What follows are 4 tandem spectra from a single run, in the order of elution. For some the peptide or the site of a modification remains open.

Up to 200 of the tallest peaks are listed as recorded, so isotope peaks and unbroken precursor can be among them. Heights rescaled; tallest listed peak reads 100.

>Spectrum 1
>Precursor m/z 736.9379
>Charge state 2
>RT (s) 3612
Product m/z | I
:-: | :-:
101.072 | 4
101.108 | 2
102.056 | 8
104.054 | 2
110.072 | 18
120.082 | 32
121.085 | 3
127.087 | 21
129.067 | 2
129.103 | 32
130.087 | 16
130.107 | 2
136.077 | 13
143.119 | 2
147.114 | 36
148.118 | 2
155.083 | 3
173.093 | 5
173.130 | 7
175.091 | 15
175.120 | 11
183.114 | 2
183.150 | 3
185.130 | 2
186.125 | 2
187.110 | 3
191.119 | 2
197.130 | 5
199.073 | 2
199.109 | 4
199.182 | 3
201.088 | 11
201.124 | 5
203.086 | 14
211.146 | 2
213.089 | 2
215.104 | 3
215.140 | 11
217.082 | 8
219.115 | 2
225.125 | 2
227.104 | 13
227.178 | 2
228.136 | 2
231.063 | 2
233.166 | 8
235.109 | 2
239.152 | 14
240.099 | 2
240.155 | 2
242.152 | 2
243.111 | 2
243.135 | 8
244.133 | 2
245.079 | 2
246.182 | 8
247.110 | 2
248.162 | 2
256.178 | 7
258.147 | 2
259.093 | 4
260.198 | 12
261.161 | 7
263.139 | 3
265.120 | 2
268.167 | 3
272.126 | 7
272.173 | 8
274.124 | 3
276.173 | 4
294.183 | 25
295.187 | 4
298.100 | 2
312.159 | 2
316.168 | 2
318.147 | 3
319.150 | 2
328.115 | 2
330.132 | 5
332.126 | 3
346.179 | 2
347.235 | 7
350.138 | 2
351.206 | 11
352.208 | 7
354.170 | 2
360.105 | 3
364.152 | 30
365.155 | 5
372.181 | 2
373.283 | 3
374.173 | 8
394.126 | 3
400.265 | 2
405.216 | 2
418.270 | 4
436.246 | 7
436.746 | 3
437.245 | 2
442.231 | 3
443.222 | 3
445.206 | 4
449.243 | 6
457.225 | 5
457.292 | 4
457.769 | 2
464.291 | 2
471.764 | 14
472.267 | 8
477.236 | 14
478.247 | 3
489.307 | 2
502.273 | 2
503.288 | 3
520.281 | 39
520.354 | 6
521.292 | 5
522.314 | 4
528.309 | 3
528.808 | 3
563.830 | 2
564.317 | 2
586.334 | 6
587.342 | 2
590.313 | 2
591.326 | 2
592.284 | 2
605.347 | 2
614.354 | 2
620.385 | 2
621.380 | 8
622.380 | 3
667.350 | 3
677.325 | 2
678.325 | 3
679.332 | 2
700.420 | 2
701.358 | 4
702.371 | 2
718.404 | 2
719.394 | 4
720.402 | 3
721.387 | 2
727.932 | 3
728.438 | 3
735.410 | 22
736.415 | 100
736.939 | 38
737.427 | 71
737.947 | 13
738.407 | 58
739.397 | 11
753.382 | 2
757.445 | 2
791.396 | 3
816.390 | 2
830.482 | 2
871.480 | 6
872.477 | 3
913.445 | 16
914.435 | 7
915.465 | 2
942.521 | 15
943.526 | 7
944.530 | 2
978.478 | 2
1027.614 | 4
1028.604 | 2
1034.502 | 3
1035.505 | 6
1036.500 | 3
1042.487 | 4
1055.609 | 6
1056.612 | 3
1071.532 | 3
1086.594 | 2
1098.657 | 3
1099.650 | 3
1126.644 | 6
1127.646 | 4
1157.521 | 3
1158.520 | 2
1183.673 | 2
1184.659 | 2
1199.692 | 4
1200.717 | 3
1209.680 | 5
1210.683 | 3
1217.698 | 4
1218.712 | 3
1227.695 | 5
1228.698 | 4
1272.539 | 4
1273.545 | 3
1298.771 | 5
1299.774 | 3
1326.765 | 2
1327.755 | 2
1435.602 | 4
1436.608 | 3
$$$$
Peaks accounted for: 736.939: p^2+ | 147.114: y(1) | 129.103: y(1)-H2O | 130.087: y(1)-NH3 | 942.521: b(9) | 239.152: b(2)-NH3 | 471.764: b(9)^2+ | 136.077: imm. Y | 472.267: b(9)^2+ iso1 | 246.182: y(2) | 436.246: b(8)^2+ | 943.526: b(9) iso1 | 256.178: b(2) | 347.235: y(3) | 1126.644: b(11) | 1055.609: b(10) | 871.480: b(8) | 1209.680: b(12)-H2O | 1227.695: b(12) | 1298.771: a(13) | 1217.698: y(12) | 418.270: y(4) | 1127.646: b(11) iso1 | 1228.698: b(12) iso1 | 1027.614: a(10) | 1199.692: y(12)-H2O | 1056.612: b(10) iso1 | 1210.683: b(12)-H2O iso1 | 727.932: p-H2O^2+ | 436.746: b(8)^2+ iso1 | 1299.774: a(13) iso1 | 528.309: b(10)^2+ | 728.438: p-H2O^2+ iso1 | 528.808: b(10)^2+ iso1 | 872.477: b(8) iso1 | 502.273: int PIYAG | 148.118: y(1) iso1 | 1326.765: b(13) | 944.530: b(9) iso2 | 130.107: y(1)-H2O iso1 | 405.216: int IYAG | 605.347: b(12)-H2O^2+ | 240.155: b(2)-NH3 iso1 | 700.420: b(6) | 563.830: b(11)^2+ | 757.445: b(7) | 437.245: b(8)^2+ iso2 | 243.111: int AGN | 614.354: b(12)^2+ | 101.108: imm. K
First choice: VRPIYAGNALATVK
Chance of being right: 99%
Share of listed intensity explained: 26%

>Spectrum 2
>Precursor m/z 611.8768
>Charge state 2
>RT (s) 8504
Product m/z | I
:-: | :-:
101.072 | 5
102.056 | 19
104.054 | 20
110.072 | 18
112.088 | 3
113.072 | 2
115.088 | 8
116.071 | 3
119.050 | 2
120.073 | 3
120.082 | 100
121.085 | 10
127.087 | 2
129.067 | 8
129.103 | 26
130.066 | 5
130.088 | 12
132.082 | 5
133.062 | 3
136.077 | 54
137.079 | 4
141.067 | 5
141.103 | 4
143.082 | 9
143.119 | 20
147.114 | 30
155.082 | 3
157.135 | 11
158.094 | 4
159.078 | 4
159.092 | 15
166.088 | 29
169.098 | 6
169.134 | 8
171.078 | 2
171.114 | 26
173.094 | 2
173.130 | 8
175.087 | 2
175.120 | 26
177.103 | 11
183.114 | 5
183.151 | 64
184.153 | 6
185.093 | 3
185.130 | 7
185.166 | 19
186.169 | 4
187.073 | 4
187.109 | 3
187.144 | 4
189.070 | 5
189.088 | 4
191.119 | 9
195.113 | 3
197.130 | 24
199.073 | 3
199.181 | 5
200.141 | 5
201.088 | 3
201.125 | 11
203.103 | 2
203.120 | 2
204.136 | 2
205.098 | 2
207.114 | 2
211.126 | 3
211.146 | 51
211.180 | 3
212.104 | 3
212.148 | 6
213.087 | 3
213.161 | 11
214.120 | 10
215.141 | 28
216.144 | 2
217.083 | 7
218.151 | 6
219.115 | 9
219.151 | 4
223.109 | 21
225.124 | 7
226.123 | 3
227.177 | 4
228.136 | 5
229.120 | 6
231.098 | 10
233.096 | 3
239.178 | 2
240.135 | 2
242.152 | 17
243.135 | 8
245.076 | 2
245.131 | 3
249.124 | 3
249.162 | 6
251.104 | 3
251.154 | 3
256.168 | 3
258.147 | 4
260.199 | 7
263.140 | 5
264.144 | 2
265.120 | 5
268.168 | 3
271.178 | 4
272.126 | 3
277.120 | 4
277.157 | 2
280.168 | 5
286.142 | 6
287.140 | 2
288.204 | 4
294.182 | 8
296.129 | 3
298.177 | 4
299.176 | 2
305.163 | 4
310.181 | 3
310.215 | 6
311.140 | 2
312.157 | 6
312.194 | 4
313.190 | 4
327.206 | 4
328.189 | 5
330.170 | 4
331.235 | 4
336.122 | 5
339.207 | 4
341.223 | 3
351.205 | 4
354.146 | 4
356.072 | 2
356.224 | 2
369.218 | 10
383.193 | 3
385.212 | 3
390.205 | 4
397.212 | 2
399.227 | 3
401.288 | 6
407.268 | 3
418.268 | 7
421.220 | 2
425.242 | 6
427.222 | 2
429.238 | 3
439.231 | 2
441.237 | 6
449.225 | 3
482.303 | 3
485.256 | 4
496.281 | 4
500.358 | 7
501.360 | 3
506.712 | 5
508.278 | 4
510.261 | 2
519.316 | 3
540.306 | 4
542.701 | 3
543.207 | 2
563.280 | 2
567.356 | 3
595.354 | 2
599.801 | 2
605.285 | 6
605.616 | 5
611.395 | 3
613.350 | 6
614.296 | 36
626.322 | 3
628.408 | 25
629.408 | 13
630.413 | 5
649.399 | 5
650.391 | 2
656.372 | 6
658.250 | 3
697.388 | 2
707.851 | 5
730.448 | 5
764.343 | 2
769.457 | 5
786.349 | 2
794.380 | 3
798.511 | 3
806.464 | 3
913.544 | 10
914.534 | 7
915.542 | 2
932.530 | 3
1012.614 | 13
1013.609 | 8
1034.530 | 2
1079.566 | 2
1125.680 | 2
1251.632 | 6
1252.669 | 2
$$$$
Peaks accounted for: 183.151: a(2) | 211.146: b(2) | 147.114: y(1) | 129.103: y(1)-H2O | 628.408: y(6) | 629.408: y(6) iso1 | 1012.614: y(10) | 130.088: y(1)-NH3 | 913.544: y(9) | 1013.609: y(10) iso1 | 260.199: y(2) | 418.268: y(4) | 212.148: b(2) iso1 | 310.215: b(3) | 425.242: b(4) | 184.153: a(2) iso1 | 630.413: y(6) iso2 | 331.235: y(3) | 496.281: b(5) | 798.511: y(8) | 567.356: a(6) | 595.354: b(6)
First choice: PLVDAVPISAIK
Chance of being right: 99%
Share of listed intensity explained: 21%

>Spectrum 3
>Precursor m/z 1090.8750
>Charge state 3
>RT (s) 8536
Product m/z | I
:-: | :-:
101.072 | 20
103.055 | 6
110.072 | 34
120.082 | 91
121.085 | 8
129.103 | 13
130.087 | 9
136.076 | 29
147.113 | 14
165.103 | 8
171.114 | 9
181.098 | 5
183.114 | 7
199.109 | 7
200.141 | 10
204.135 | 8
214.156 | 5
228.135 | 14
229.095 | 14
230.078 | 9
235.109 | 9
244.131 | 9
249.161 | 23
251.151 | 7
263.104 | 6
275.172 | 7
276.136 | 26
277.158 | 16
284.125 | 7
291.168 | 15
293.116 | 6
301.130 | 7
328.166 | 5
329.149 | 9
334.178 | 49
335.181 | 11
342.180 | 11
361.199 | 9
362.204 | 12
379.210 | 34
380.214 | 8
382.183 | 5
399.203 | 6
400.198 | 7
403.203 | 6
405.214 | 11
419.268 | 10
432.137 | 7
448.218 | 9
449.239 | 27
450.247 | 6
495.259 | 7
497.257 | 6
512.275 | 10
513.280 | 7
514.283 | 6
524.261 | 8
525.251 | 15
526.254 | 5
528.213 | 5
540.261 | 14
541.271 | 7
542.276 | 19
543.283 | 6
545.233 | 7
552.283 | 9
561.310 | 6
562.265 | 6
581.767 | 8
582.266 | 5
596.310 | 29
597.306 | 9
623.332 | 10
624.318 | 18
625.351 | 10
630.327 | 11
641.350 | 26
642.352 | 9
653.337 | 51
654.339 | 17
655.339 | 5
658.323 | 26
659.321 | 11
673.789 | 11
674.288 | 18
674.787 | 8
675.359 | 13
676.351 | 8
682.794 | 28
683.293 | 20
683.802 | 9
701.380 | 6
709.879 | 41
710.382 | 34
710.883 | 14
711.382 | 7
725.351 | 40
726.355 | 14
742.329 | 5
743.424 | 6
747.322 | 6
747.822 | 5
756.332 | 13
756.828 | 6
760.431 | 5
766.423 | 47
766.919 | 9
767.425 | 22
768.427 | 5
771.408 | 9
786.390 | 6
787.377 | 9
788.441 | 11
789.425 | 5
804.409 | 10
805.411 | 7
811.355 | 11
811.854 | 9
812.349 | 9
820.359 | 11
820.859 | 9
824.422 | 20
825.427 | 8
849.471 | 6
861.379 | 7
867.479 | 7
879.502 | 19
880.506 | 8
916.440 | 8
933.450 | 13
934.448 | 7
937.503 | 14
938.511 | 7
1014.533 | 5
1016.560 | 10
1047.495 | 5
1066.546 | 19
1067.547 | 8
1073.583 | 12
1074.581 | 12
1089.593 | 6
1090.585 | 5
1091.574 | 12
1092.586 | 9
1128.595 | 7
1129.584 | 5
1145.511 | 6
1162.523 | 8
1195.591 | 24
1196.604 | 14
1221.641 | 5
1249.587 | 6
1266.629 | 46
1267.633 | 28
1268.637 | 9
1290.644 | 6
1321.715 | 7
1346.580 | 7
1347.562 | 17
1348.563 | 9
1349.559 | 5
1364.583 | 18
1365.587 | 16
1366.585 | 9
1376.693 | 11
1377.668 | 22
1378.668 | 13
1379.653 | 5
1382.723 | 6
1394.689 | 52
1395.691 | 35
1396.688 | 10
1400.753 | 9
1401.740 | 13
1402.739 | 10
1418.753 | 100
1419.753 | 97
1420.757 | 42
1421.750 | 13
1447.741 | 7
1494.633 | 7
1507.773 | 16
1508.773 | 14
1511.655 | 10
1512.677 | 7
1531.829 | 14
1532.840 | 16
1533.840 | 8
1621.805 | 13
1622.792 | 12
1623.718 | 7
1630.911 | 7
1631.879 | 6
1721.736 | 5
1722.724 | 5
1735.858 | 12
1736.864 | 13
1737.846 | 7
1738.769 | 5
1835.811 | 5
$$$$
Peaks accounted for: 1418.753: y(13) | 1419.753: y(13) iso1 | 120.082: imm. F | 653.337: y(6) | 766.423: y(7) | 1420.757: y(13) iso2 | 709.879: y(13)^2+ | 710.382: y(13)^2+ iso1 | 110.072: imm. H | 379.210: b(3) | 136.076: imm. Y | 682.794: b(11)^2+ | 276.136: int FQ | 641.350: b(5) | 767.425: y(7) iso1 | 101.072: a(1) | 683.293: b(11)^2+ iso1 | 542.276: b(4) | 879.502: y(8) | 674.288: b(11)-NH3^2+ | 624.318: b(5)-NH3 | 1364.583: b(11) | 1347.562: b(11)-NH3 | 654.339: y(6) iso1 | 1365.587: b(11) iso1 | 1532.840: y(14) iso1 | 525.251: b(4)-NH3 | 291.168: y(3) | 1531.829: y(14) | 540.261: int PTFGH | 710.883: y(13)^2+ iso2 | 228.135: int QV | 147.113: y(1) | 1401.740: y(13)-NH3 | 1421.750: y(13) iso3 | 756.332: b(12)^2+ | 933.450: b(7) | 129.103: y(1)-H2O | 1073.583: y(10) | 1074.581: y(10) iso1 | 820.359: b(13)^2+ | 673.789: b(11)-H2O^2+ | 405.214: y(4) | 811.355: b(13)-H2O^2+ | 804.409: b(6) | 200.141: int QV-CO | 1016.560: y(9) | 623.332: b(5)-H2O | 1511.655: b(12) | 1402.739: y(13)-NH3 iso1 | 642.352: b(5) iso1 | 811.854: b(13)-H2O^2+ iso1 | 552.283: y(5) | 787.377: b(6)-NH3 | 820.859: b(13)^2+ iso1 | 230.078: int ND | 1400.753: y(13)-H2O | 1348.563: b(11)-NH3 iso1 | 361.199: b(3)-H2O | 812.349: b(13)-H2O^2+ iso2 | 235.109: int DF-CO | 1366.585: b(11) iso2 | 130.087: y(1)-NH3 | 171.114: int PT-CO | 121.085: imm. F iso1 | 1533.840: y(14) iso2 | 524.261: b(4)-H2O | 674.787: b(11)-NH3^2+ iso1 | 1162.523: b(9) | 880.506: y(8) iso1 | 581.767: b(9)^2+ | 204.135: y(2) | 380.214: b(3) iso1 | 805.411: b(6) iso1 | 861.379: b(14)-NH3^2+ | 400.198: int HYV | 301.130: int HY | 251.151: int LH | 432.137: int NDSD | 1346.580: b(11)-H2O | 711.382: y(13)^2+ iso3 | 934.448: b(7) iso1 | 1630.911: y(15) | 199.109: int PT | 1494.633: b(12)-NH3 | 263.104: int DF | 514.283: a(4) | 747.322: b(12)-H2O^2+ | 786.390: b(6)-H2O | 756.828: b(12)^2+ iso1 | 403.203: int PTFG | 1145.511: b(9)-NH3 | 293.116: int YE | 543.283: b(4) iso1 | 768.427: y(7) iso2 | 214.156: a(2) | 1738.769: b(14) | 582.266: b(9)^2+ iso1 | 526.254: b(4)-NH3 iso1 | 655.339: y(6) iso2 | 1349.559: b(11)-NH3 iso2 | 747.822: b(12)-H2O^2+ iso1 | 181.098: int PT-H2O | 1047.495: b(8) | 1721.736: b(14)-NH3
First choice: QLHYVYENDSDFQVIPTFGHLITFNSGK as its M+1 isotope
Chance of being right: 99%
Share of listed intensity explained: 58%

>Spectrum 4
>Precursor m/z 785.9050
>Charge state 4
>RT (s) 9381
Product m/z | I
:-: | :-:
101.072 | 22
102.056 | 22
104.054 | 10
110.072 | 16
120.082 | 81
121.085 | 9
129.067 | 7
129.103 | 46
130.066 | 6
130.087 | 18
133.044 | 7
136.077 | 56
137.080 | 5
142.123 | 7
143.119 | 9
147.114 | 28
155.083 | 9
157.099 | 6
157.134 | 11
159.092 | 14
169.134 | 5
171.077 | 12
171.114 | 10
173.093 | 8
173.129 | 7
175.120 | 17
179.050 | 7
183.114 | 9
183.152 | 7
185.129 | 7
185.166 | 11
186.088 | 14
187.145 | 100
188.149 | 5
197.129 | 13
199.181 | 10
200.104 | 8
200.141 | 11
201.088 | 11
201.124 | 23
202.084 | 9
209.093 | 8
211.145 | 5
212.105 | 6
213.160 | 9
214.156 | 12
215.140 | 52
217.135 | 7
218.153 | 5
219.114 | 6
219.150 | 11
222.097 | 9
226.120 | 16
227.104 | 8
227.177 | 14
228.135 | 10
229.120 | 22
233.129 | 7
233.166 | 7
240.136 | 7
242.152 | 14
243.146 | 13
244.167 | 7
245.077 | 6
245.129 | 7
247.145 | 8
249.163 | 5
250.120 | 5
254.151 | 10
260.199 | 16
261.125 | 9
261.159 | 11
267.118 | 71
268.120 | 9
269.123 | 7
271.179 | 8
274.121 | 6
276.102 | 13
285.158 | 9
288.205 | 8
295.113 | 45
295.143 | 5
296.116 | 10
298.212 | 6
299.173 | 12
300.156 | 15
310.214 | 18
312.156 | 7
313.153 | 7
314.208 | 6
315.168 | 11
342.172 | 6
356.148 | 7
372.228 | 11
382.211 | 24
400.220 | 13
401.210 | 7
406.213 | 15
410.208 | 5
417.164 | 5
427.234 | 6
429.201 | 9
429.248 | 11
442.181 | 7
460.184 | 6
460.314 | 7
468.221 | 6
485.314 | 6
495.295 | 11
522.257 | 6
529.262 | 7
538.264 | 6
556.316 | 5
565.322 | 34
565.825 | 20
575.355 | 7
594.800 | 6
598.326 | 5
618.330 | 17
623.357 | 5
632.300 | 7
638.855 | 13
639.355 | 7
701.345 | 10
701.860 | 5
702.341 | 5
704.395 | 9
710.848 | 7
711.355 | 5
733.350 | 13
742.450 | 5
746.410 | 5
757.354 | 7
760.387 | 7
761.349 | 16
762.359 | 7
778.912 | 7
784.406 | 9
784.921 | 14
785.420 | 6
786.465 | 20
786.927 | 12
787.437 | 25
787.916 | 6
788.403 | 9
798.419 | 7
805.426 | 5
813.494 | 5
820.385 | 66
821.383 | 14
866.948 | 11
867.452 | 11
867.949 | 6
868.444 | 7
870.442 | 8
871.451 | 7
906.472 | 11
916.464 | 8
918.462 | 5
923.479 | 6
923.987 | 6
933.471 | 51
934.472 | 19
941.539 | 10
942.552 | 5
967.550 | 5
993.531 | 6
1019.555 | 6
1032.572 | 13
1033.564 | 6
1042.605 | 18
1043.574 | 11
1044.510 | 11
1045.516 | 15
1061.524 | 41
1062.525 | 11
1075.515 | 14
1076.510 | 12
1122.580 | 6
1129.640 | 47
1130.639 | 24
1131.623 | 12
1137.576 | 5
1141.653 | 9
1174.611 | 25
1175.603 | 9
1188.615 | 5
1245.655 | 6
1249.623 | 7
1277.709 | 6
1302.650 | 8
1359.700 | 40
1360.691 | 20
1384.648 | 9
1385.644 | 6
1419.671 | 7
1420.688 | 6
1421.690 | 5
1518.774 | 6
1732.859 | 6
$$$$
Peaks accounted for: 187.145: y(3)^2+ | 120.082: imm. F | 1129.640: y(10) | 129.103: y(1)-H2O | 565.322: y(10)^2+ | 147.114: y(1) | 1130.639: y(10) iso1 | 102.056: imm. E | 565.825: y(10)^2+ iso1 | 1042.605: y(9) | 130.087: y(1)-NH3 | 260.199: y(2) | 110.072: imm. H | 200.141: a(2) | 315.168: int SLN | 228.135: b(2) | 121.085: imm. F iso1 | 1245.655: y(23)^2+ | 1019.555: y(18)-NH3^2+ | 556.316: y(10)-H2O^2+
First choice: NIFTSSSSSSSLNEDNVIKSTSSHRTILK as its M+1 isotope
Chance of being right: 50%
Other contenders: N[+0.9840]IFTSSSSSSSLNEDNVIKSTSSHRTILK - 20%; NIFTSSSSSSSLN[+0.9840]EDNVIKSTSSHRTILK - 5%; NIFTSSSSSSSLNEDN[+0.9840]VIKSTSSHRTILK - 5%

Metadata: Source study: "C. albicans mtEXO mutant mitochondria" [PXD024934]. The analysed material came from Candida albicans. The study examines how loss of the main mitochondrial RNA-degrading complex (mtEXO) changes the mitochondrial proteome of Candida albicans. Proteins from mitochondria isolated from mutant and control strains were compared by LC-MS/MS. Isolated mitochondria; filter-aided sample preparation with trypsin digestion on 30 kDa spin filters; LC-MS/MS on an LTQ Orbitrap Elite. Digestion was done with trypsin. Fragmentation by HCD; spectra measured on LTQ Orbitrap Elite.